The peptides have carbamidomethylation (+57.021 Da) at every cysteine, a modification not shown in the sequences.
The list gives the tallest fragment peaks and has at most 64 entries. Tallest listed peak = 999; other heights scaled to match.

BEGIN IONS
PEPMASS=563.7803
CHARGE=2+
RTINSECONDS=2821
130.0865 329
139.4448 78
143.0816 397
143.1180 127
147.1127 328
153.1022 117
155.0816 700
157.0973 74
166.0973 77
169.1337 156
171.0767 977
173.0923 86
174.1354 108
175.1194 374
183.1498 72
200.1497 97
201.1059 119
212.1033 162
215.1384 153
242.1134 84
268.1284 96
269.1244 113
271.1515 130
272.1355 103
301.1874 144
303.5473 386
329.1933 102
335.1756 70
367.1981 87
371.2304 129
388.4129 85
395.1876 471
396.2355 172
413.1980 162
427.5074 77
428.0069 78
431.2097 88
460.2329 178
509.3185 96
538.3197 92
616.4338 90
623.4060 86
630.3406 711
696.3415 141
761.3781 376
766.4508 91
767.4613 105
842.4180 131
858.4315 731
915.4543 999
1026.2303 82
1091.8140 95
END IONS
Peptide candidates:
1. GGPGPMGLMGPR - 0.99
Modifications: none | Elemental formula: C47H79N15O13S2 | Theoretical neutral mass: 1125.5423 Da | Protein match: Collagen type I alpha 2 chain (COL1A2, F6RTI8) | Neutral mass: 1125.546 Da | Cleavage: one end was not made by the enzyme
Identified fragments: 175.1194 is y1; 212.1033 is b3; 269.1244 is b4; 329.1933 is y3; 460.2329 is y4; 630.3406 is y6; 761.3781 is y7; 858.4315 is y8; 915.4543 is y9

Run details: In terms of species, the sample is from Equus caballus. Recorded for this sample: material: dentin. Peptides were produced with trypsin as the protease. Instrument = Q Exactive HF.